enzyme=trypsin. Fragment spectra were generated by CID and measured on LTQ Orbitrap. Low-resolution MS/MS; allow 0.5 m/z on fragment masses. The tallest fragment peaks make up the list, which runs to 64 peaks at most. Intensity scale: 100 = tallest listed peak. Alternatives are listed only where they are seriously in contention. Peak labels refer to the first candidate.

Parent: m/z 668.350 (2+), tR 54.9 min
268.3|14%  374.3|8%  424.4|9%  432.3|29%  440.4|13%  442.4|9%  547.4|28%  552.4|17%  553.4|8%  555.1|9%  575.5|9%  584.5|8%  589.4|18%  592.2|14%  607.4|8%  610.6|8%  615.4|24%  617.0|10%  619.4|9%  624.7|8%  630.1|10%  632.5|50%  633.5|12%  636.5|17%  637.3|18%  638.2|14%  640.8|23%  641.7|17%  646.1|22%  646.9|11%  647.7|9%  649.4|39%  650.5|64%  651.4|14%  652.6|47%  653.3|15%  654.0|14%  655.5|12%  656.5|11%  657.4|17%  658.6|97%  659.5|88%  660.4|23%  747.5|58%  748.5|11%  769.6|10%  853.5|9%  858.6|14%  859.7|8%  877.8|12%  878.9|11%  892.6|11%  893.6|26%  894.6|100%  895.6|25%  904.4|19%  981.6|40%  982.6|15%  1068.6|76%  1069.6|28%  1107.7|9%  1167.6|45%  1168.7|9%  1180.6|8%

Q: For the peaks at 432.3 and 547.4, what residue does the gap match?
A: The gap comes to 115.1. The residue that fits is aspartate (D), residue mass 115.0.

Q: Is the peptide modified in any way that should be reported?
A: No modification to report.

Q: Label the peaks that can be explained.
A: 432.3 is y4; 547.4 is y5 +D; 660.4 is y6 +L; 747.5 is y7 +S; 374.3 is y7++; 894.6 is y8 +F; 981.6 is y9 +S; 1068.6 is y10 +S; 1167.6 is y11 +V; 584.5 is y11++; 268.3 is b3 +PAV; 442.4 is b5 +SS; 589.4 is b6 +F; 904.4 is b9 +SLD; 748.5 is y7 M+1; 895.6 is y8 M+1; 982.6 is y9 M+1; 1069.6 is y10 M+1; 1168.7 is y11 M+1

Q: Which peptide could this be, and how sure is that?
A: PAVSSFSLDSVAR
ID confidence: 0.99
Could also be: n/a

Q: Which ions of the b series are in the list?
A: b3, b5, b6 and b9.

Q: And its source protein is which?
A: ATP-binding cassette sub-family A member 2 (Abca2, P41234), residues 144 to 156.